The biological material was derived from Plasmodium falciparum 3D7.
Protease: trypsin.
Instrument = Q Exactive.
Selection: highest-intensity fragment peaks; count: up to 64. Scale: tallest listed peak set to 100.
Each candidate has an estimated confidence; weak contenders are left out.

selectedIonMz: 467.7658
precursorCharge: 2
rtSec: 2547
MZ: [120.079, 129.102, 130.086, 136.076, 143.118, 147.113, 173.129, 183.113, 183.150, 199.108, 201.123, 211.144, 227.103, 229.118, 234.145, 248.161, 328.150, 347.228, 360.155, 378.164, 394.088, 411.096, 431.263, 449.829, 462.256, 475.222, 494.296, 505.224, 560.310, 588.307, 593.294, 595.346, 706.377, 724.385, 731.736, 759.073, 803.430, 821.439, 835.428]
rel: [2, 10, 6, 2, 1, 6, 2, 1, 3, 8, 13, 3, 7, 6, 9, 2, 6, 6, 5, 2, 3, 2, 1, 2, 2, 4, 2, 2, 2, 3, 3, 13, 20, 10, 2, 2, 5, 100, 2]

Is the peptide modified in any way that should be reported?
No, none to report.

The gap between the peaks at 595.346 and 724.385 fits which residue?
For a gap of 129.039, the match is glutamate (E), with residue mass 129.043.

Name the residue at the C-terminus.
Residue: lysine (K).

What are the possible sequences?
1. LPETFISK: confident, 99%

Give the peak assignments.
147.113 [y1]; 234.145 [y2]; 347.228 [y3]; 494.296 [y4]; 595.346 [y5]; 724.385 [y6]; 821.439 [y7]; 211.144 [b2]; 588.307 [b5]; 129.102 [y1-H2O]; 130.086 [y1-NH3]; 706.377 [y6-H2O]; 803.430 [y7-H2O]; 183.150 [a2]; 560.310 [a5]; 173.129 [internal-IS-CO]; 183.113 [internal-IS-H2O]; 199.108 [internal-PE-CO]; 201.123 [internal-IS]; 227.103 [internal-PE]; 328.150 [internal-PET]; 360.155 [internal-ETF-H2O]; 378.164 [internal-ETF]; 120.079 [imm(F)]

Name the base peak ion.
m/z 821.439 represents y7, namely the last 7 residues (PETFISK), charge 1+.

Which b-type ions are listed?
b2 and b5.

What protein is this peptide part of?
AP complex subunit beta (PF3D7_0528100, Q8I3I6), residues 579 to 586.